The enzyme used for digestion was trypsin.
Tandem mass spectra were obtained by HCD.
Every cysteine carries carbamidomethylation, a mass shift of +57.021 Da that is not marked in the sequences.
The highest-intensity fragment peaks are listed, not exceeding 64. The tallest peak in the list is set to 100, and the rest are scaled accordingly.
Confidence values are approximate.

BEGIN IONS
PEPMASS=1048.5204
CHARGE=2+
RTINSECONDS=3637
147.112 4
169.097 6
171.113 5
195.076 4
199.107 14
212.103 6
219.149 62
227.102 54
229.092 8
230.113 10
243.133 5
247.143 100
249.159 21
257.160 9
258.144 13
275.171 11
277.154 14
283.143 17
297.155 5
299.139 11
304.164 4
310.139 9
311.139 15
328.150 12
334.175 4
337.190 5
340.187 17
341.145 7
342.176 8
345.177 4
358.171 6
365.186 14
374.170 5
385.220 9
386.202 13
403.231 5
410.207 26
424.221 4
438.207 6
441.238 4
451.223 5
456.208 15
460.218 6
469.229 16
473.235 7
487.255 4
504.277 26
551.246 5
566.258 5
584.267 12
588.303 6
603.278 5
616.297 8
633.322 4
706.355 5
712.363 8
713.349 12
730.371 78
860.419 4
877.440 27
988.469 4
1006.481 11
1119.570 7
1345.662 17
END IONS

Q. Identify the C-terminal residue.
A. Lysine (K)

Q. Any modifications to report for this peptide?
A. Modifications to report: none.

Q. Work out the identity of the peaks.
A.
| m/z | ion |
|---|---|
| 247.14 | b(2) |
| 730.37 | y(6) |
| 219.15 | a(2) |
| 227.10 | int(PE) |
| 877.44 | y(7) |
| 410.21 | b(3) |
| 504.28 | y(4) |
| 249.16 | int(YL-CO) |
| 1345.66 | y(11) |
| 283.14 | int(FY-CO) |
| 340.19 | int(PEI) |
| 469.23 | int(PEIE) |
| 311.14 | int(FY) |
| 456.21 | int(PETQ) |
| 199.11 | int(PE-CO) |
| 277.15 | int(YL) |
| 258.14 | y(2)-NH3 |
| 386.20 | y(3)-NH3 |
| 584.27 | int(PETQQ) |
| 328.15 | int(PET) |
| 713.35 | y(6)-NH3 |
| 1006.48 | y(8) |
| 275.17 | y(2) |
| 230.11 | int(TQ) |
| 385.22 | y(3)-H2O |
| 310.14 | int(PET-H2O) |
| 257.16 | y(2)-H2O |
| 229.09 | int(GGN) |
| 342.18 | int(LGGN) |
| 616.30 | y(5)-NH3 |
| 712.36 | y(6)-H2O |
| 1119.57 | y(9) |
| 341.15 | int(NPE) |
| 358.17 | int(TQQ) |
| 212.10 | int(NP) |
| 171.11 | int(LG) |
| 243.13 | int(EI) |
| 374.17 | int(EFP) |
| 403.23 | y(3) |
| 147.11 | y(1) |
| 424.22 | int(FYL) |
| 487.26 | y(4)-NH3 |
| 633.32 | y(5) |
| 860.42 | y(7)-NH3 |
| 334.18 | int(YLG) |
| 988.47 | y(8)-H2O |

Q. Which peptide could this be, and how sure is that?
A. VFYLGGNPEIEFPETQQK
Conf.: confident

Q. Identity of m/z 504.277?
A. The ion y(4) gives the peak at m/z 504.277; it corresponds to the last 4 residues (TQQK), charge 1+.

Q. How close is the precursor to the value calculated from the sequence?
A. Error 0.0 ppm vs. calculated m/z 1048.5204.